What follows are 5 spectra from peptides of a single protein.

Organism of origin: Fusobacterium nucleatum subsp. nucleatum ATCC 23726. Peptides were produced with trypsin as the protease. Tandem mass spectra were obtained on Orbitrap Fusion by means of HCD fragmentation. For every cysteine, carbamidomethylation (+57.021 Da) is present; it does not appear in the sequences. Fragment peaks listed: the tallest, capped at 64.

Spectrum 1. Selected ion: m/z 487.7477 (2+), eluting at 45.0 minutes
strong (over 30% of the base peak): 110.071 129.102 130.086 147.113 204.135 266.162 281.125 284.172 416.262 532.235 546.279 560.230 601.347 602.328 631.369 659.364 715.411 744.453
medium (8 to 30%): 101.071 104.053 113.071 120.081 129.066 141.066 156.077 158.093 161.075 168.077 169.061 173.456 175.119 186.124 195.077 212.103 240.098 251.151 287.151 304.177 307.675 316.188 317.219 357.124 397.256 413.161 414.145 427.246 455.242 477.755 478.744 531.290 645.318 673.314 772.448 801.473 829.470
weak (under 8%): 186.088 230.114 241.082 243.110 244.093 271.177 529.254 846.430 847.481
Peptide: QGGMGFIHK
Conf.: very high
Runners-up: none
Peaks accounted for:
147.113	y1
284.172	y2
397.256	y3
601.347	y5
846.430	y8
186.088	b2
243.110	b3
129.102	y1-H2O
130.086	y1-NH3
266.162	y2-H2O
168.077	b2-H2O
169.061	b2-NH3
357.124	b4-NH3
413.161	b5-H2O
414.145	b5-NH3
560.230	b6-H2O
673.314	b7-H2O
101.071	a1
158.093	a2
478.744	prec-H2O^2+
455.242	internal GFIH
104.053	immonium M
110.071	immonium H
120.081	immonium F

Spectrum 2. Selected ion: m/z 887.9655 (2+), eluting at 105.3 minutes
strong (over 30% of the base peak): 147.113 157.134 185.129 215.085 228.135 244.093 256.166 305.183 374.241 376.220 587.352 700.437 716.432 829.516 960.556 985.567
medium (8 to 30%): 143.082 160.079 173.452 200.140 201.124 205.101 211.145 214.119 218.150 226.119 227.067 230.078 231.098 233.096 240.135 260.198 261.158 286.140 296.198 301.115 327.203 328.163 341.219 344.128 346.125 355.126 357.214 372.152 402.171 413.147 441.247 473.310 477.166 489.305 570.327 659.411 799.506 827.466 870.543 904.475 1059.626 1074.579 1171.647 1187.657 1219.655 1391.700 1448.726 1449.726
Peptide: ALAAGGDCVMLGGLLAGTK
Conf.: very high
Runners-up: none
Peaks accounted for:
147.113	y1
305.183	y3
376.220	y4
489.305	y5
659.411	y7
716.432	y8
829.516	y9
960.556	y10
1059.626	y11
1219.655	y12
1391.700	y14
1448.726	y15
185.129	b2
256.166	b3
327.203	b4
441.247	b6
157.134	a2
143.082	internal AA
228.135	internal LGG
230.078	internal GGD
301.115	internal AGGD
341.219	internal LGGL
1449.726	y15 isotope
Looks chimeric with: MTEDQWDAVINVNLK (2+), giving b2 233.096, y2 260.198, y3 374.241, y4 473.310, b4 477.166, y5 587.352, y6 700.437, y7 799.506, y8 870.543, y9 985.567, y10 1171.647

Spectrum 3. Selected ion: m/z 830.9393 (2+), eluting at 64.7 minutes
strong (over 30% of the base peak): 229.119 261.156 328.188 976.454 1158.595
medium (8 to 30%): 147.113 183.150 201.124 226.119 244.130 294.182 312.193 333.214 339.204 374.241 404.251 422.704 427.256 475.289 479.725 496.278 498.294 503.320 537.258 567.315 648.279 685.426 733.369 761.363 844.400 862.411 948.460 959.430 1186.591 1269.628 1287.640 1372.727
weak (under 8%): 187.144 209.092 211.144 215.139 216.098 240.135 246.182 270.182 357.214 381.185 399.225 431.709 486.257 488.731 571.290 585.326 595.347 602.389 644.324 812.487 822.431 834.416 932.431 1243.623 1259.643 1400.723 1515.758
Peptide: RSESGMITNPITLNK
Conf.: very high
Runners-up: none
Peaks accounted for:
147.113	y1
261.156	y2
374.241	y3
475.289	y4
685.426	y6
648.279	b6
761.363	b7
381.185	b7^2+
862.411	b8
431.709	b8^2+
976.454	b9
488.731	b9^2+
537.258	b10^2+
1186.591	b11
1287.640	b12
644.324	b12^2+
1400.723	b13
244.130	y2-NH3
357.214	y3-NH3
844.400	b8-H2O
422.704	b8-H2O^2+
959.430	b9-NH3
479.725	b9-H2O^2+
1269.628	b12-H2O
733.369	a7
834.416	a8
948.460	a9
1158.595	a11
1259.643	a12
1372.727	a13
822.431	prec-NH3^2+
183.150	internal PI-CO
187.144	internal IT-CO
211.144	internal PI
215.139	internal IT
216.098	internal TN
294.182	internal PIT-H2O
312.193	internal PIT

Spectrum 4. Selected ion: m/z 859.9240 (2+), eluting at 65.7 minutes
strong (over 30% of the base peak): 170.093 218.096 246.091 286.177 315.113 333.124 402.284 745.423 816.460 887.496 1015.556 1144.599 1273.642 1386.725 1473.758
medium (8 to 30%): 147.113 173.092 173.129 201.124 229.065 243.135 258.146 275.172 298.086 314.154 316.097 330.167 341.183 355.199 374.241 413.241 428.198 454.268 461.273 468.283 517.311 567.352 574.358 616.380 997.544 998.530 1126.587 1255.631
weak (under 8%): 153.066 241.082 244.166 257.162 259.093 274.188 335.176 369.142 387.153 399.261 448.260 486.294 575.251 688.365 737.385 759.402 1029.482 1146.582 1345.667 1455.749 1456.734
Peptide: NMSIEEQAAEVDRVK
Conf.: very high
Runners-up: none
Peaks accounted for:
147.113	y1
402.284	y3
517.311	y4
616.380	y5
745.423	y6
816.460	y7
887.496	y8
1015.556	y9
1144.599	y10
1273.642	y11
1386.725	y12
1473.758	y13
737.385	y13^2+
246.091	b2
333.124	b3
575.251	b5
997.544	y9-H2O
998.530	y9-NH3
1126.587	y10-H2O
1255.631	y11-H2O
1455.749	y13-H2O
1456.734	y13-NH3
229.065	b2-NH3
315.113	b3-H2O
316.097	b3-NH3
428.198	b4-H2O
218.096	a2
173.129	internal SI-CO
201.124	internal SI
241.082	internal EE-H2O
243.135	internal IE
259.093	internal EE
330.167	internal SIE
369.142	internal EEQ-H2O
387.153	internal EEQ

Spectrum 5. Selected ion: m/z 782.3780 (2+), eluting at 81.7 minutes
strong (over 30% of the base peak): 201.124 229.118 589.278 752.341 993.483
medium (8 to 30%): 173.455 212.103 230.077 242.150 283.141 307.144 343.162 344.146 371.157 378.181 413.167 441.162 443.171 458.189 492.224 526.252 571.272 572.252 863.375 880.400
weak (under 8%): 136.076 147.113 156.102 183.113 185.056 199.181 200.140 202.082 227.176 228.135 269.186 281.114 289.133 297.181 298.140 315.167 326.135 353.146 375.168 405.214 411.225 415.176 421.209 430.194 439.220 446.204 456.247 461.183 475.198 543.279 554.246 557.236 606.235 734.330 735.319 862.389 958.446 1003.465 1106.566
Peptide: DIDNIIQYPNACK
Conf.: very high
Runners-up: none
Peaks accounted for:
147.113	y1
307.144	y2
378.181	y3
492.224	y4
589.278	y5
752.341	y6
880.400	y7
993.483	y8
1106.566	y9
229.118	b2
344.146	b3
458.189	b4
571.272	b5
289.133	y2-H2O
475.198	y4-NH3
572.252	y5-NH3
735.319	y6-NH3
863.375	y7-NH3
326.135	b3-H2O
441.162	b4-NH3
554.246	b5-NH3
958.446	b8-NH3
201.124	a2
430.194	a4
543.279	a5
199.181	internal II-CO
200.140	internal NI-CO
202.082	internal DN-CO
212.103	internal PN
227.176	internal II
228.135	internal NI
230.077	internal DN
242.150	internal IQ
283.141	internal PNA
343.162	internal IDN
375.168	internal YPN
405.214	internal IQY
443.171	internal PNAC
446.204	internal YPNA
456.247	internal IDNI
136.076	immonium Y

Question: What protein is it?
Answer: Inosine-5'-monophosphate dehydrogenase (guaB, D5RBF8).

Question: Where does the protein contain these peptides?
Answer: QGGMGFIHK (65-73), NMSIEEQAAEVDRVK (74-88), RSESGMITNPITLNK (89-103), DIDNIIQYPNACK (200-212), ALAAGGDCVMLGGLLAGTK (350-368).

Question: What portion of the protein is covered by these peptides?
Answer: The peptides cover 71 of the 487 residues, i.e. 15%.